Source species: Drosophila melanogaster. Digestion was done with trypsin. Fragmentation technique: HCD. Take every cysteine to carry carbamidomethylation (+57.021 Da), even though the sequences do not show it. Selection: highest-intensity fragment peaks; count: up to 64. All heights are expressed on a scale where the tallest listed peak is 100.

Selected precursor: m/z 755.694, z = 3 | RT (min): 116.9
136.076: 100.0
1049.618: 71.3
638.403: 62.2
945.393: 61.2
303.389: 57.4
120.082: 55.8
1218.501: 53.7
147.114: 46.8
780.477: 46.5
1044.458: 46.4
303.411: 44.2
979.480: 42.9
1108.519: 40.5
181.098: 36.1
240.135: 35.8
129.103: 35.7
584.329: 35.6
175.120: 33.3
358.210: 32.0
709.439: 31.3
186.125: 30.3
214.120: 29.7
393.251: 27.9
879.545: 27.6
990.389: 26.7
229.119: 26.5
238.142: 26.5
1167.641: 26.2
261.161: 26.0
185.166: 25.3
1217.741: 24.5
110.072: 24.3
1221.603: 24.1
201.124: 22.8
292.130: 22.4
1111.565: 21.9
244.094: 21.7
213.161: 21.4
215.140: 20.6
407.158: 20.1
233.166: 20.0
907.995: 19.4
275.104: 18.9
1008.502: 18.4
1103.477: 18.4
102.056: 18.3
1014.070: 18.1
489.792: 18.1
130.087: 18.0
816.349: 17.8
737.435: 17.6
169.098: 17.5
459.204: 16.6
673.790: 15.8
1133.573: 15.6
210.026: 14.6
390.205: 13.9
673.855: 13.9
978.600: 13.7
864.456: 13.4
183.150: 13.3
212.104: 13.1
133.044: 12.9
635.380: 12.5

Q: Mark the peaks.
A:
147.114 y1
393.251 y3
635.380 y5
864.456 y7
979.480 y8
1108.519 y9
1221.603 y10
201.124 b2
816.349 b7
945.393 b8
1044.458 b9
129.103 y1-18
130.087 y1-17
240.135 b3-18
390.205 EIF internal
102.056 Imm-E
110.072 Imm-H
120.082 Imm-F
133.044 Imm-C(cam)

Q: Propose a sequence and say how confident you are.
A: SLGHFCNEVLEDNDEIFVK (prob. 0.99)